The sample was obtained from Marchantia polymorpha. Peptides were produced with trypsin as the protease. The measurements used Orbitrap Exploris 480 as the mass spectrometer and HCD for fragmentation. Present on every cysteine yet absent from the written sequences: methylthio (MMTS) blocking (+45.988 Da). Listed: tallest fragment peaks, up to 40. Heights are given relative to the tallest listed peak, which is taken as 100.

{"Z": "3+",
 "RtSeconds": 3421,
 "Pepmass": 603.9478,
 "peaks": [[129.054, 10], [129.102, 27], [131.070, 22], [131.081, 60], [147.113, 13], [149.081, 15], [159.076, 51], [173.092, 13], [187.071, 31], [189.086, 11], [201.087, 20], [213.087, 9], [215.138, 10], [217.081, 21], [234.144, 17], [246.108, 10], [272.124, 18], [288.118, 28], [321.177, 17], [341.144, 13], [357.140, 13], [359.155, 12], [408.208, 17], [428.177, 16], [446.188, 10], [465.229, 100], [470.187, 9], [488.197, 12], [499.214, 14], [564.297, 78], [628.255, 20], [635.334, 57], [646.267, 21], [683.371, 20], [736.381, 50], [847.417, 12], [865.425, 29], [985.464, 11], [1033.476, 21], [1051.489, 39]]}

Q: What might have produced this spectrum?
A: SASEAAEIGEETAVGSSSK
Reliability: near certain

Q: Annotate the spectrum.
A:
m/z 129.102: y1-H2O
m/z 131.081: a2
m/z 147.113: y1
m/z 159.076: b2
m/z 173.092: int TA
m/z 187.071: int GE
m/z 189.086: int SE-CO
m/z 201.087: int EA
m/z 217.081: int SE
m/z 234.144: y2
m/z 246.108: b3
m/z 272.124: int EAA
m/z 288.118: int ASE
m/z 321.177: y3
m/z 357.140: b4-H2O
m/z 359.155: int ASEA
m/z 408.208: y4
m/z 428.177: b5-H2O
m/z 446.188: b5
m/z 465.229: y5
m/z 499.214: b6-H2O
m/z 564.297: y6
m/z 628.255: b7-H2O
m/z 635.334: y7
m/z 646.267: b7
m/z 736.381: y8
m/z 847.417: y9-H2O
m/z 865.425: y9
m/z 1033.476: y11-H2O
m/z 1051.489: y11

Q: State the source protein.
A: Uncharacterized protein (AXG93_1823s1020, A0A176VWK6), residues 841 to 859.

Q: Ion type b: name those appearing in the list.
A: b2, b3, b5 and b7.

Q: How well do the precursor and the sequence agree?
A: The m/z should be 603.9498 in theory, so the error is -3.3 ppm.

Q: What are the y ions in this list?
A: y1, y2, y3, y4, y5, y6, y7, y8, y9 and y11.